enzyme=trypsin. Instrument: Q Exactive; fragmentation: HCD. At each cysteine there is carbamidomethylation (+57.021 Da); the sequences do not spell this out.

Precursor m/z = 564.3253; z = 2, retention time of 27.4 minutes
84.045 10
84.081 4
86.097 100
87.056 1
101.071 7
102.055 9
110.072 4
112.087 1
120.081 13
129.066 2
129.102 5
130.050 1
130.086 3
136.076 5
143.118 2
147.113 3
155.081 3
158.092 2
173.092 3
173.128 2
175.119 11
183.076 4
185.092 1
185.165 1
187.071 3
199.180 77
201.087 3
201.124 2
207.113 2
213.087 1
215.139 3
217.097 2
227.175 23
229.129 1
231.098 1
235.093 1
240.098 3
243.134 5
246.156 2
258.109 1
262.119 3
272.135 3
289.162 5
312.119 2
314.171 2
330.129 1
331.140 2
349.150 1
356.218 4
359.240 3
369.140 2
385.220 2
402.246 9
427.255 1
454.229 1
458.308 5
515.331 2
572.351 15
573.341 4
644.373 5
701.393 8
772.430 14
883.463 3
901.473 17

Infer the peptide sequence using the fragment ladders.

Precursor m/z 564.3253, charge 2+, neutral mass 1126.636 Da.

Reading from the C-terminal end, the y series starts at water plus a proton (19.018):
y1 175.119: +156.101 = R
y2 289.162: +114.043 = N
y3 402.246: +113.084 = L/I
y4 515.331: +113.085 = L/I
y5 572.351: +57.020 = G
y6 701.393: +129.042 = E
y7 772.430: +71.037 = A
y8 901.473: +129.043 = E
What is left from the last y ion to MH+: 226.17 = tentatively L/I + L/I

The b ladder begins at 1.007 (a proton) and is read from the N-terminus:
b2 227.175: +226.168 = tentatively L/I + L/I
b3 356.218: +129.043 = E
b4 427.255: +71.037 = A

Reading, N- to C-terminus: <226.168>EAEGLLNR (unresolved stretches are given as masses). L is written for L/I.

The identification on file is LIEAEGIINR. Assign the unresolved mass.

Gap 226.168 -> LI (226.168)
The whole peptide comes to 1126.635 Da, against 1126.636 measured.

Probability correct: 99%
Annotation:
84.045 → imm E-H2O
86.097 → imm L/I
87.056 → imm N
102.055 → imm E
112.087 → imm R-NH3
158.092 → y1-NH3
173.092 → internal EA-CO
175.119 → y1
183.076 → internal EA-H2O
187.071 → internal EG
199.180 → a2
201.087 → internal EA
215.139 → internal IE-CO
227.175 → b2
240.098 → internal AEG-H2O
243.134 → internal IE
258.109 → internal AEG
272.135 → y2-NH3
289.162 → y2
312.119 → internal EAE-H2O
314.171 → internal IEA
330.129 → internal EAE
356.218 → b3
385.220 → y3-NH3
402.246 → y3
427.255 → b4
515.331 → y4
572.351 → y5
701.393 → y6
772.430 → y7
883.463 → y8-H2O
901.473 → y8
Probably co-isolated: FNSLTTEQQADVIAR, charge 3, m/z 564.96; its peaks: y2 246.156, b2 262.119, b3 349.150, y3 359.240, y4 458.308, y6 644.373